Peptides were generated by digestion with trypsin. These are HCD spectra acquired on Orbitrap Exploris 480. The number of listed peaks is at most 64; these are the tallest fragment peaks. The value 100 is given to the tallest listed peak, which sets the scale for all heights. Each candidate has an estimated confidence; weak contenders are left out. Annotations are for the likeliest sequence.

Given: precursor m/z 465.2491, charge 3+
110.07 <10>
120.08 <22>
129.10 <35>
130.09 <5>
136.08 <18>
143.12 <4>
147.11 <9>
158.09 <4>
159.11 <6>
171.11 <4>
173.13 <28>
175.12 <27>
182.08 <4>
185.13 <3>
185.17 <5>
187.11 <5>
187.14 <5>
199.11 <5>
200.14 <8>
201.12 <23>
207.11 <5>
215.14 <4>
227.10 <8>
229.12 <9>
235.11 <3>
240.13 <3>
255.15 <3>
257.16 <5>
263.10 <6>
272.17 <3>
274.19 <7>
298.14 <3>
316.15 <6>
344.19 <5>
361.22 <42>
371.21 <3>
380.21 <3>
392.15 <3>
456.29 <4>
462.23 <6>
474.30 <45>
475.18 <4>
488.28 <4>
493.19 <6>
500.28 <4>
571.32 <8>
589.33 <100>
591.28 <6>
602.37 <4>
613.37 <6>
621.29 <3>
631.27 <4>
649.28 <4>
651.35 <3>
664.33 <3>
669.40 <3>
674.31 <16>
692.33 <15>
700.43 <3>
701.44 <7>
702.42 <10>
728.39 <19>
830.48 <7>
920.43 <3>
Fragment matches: y1 +R at 175.12 | y2 +V at 274.19 | y3 +S at 361.22 | y4 +L at 474.30 | y5 +D at 589.33 | y6 +I at 702.42 | b2 +AK at 200.14 | b4 +FD at 462.23 | b5 +E at 591.28 | b6 +T at 692.33 | b8 +ID at 920.43 | y1-NH3 at 158.09 | y2-NH3 at 257.16 | y3-NH3 at 344.19 | y4-H2O at 456.29 | y5-H2O at 571.32 | b6-H2O at 674.31 | a6 at 664.33 | int. SV-CO at 159.11 | int. LS-CO at 173.13 | int. SV at 187.11 | int. TI-CO at 187.14 | int. LS at 201.12 | int. TI at 215.14 | int. ID at 229.12 | int. FD-CO at 235.11 | int. FD at 263.10 | int. DLS-H2O at 298.14 | int. DLS at 316.15 | int. FDE at 392.15 | int. FDET at 493.19 | imm. F at 120.08
Putative IDs:
  AKFDETIDLSVR [firm]
Modified residues: none; Molecular formula: C61H100N16O21; Neutral mass: 1392.725 Da